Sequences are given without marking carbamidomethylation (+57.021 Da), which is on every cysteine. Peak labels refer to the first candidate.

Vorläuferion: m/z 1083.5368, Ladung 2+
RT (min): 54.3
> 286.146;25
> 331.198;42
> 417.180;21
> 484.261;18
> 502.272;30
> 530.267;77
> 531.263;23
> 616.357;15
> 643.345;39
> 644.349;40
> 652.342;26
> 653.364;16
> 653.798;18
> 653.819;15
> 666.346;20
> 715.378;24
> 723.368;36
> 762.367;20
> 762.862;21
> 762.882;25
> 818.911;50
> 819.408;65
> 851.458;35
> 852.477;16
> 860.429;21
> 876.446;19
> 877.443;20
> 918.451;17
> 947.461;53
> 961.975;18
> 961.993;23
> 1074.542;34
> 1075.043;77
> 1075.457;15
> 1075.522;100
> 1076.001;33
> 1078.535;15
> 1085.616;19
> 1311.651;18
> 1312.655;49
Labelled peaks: 331.198 [y3] | 666.346 [y6] | 723.368 [y7] | 860.429 [y8] | 947.461 [y9] | 1311.651 [y13] | 762.367 [y15++] | 818.911 [y16++] | 530.267 [b5] | 643.345 [b6] | 918.451 [b18++] | 502.272 [a5] | 1074.542 [precursor-H2O++] | 417.180 [int(MGLD)] | 762.862 [y15++ isotope] | 819.408 [y16++ isotope] | 1075.043 [precursor-H2O++ isotope]
Call: IMGLDLPDGGHLSHGYATPSK, good
Mods: none | Monoisotopic mass: 2165.0575 Da | Intensity explained: 51% | Bonds covered: 8 of 20 | Observed mass: 2165.059 Da | Order not fixed by the main ion series: I1-D5, P7-D8, G9-L12, Y16-T18, P19-K21

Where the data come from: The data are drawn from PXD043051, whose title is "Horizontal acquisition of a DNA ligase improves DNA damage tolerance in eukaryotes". Taxon: Adineta vaga. Proteins were cut into peptides with trypsin. What were the spectra measured on? timsTOF Pro.